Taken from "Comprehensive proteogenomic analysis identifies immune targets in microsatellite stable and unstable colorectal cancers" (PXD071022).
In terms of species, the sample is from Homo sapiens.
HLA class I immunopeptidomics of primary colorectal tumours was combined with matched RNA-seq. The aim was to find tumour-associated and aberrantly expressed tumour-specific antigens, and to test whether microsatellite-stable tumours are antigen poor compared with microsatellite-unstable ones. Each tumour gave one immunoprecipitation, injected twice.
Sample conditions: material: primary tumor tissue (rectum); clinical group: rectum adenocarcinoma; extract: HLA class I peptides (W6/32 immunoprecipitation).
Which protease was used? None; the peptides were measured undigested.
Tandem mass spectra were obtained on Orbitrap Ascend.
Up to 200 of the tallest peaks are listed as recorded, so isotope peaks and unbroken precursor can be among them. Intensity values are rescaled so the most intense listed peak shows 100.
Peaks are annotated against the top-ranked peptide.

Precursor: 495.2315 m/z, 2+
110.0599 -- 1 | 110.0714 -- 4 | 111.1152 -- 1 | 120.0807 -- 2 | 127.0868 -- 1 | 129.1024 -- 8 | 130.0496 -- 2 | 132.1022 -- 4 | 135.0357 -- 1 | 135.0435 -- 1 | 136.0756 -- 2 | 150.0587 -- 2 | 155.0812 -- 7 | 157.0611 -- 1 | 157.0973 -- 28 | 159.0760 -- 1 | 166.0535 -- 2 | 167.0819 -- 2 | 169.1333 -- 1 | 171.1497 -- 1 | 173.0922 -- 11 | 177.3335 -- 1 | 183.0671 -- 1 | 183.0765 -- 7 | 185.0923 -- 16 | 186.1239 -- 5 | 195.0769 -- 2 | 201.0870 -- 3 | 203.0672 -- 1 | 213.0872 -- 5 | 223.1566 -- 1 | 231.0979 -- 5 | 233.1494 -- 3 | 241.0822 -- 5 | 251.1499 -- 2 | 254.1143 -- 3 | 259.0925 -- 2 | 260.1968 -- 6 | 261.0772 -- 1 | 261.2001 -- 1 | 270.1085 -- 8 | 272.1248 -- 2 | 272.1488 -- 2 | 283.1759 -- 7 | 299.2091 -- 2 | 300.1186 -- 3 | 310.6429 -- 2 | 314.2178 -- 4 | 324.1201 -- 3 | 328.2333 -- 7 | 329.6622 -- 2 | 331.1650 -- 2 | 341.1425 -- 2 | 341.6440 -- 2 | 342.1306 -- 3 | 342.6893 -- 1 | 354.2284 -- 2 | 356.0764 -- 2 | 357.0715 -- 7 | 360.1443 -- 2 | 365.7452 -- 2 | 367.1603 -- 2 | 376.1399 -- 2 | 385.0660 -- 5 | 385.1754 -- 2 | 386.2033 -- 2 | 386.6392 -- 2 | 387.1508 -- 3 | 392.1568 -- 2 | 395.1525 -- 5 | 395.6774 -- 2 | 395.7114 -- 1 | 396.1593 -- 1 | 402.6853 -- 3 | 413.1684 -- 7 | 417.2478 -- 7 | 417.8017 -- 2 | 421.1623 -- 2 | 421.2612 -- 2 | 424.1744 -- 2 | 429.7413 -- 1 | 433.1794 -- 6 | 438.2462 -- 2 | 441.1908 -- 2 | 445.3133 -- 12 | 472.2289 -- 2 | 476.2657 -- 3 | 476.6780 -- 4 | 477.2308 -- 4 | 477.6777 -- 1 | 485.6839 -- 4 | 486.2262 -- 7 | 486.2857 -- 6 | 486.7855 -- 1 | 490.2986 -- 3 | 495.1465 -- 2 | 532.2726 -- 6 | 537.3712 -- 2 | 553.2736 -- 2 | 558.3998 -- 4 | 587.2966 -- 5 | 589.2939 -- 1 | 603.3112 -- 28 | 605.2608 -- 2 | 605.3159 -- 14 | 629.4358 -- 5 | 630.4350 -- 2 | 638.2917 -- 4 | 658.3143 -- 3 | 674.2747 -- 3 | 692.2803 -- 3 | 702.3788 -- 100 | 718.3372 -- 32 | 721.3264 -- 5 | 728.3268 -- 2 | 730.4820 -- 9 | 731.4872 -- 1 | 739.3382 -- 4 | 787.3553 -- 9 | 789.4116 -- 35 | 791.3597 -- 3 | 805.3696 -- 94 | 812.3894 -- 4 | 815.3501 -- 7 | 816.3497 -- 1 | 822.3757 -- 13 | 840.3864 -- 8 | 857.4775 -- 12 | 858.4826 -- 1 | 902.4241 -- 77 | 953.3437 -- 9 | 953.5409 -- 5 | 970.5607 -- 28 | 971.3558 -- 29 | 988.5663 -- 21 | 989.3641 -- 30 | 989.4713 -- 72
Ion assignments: 132.1022 [y1] | 157.0973 [a2] | 167.0819 [b2-H2O] | 185.0923 [b2] | 254.1143 [b3-H2O] | 272.1248 [b3] | 300.1186 [int PSD] | 387.1508 [b4] | 417.2478 [y3] | 486.2262 [parent-H2O^2+] | 532.2726 [y4] | 603.3112 [y5] | 718.3372 [y6] | 787.3553 [y7-H2O] | 805.3696 [y7] | 902.4241 [y8]
Proposed sequence: SPSDADREL [firm, 99%]
PTMs: none; Chemical formula: C39H64N12O18; Monoisotopic mass: 988.4462 Da; Error: +2.3 ppm; Share of listed intensity explained: 31%; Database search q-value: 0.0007; Species: Homo sapiens; Order not fixed by the main ion series: R7-E8
Probable co-eluting peptide: EASPDRTTL/2 at m/z 495.25, with 201.0870 [b2] | 233.1494 [y2] | 385.1754 [b4] | 490.2986 [y4] | 702.3788 [y6] | 789.4116 [y7]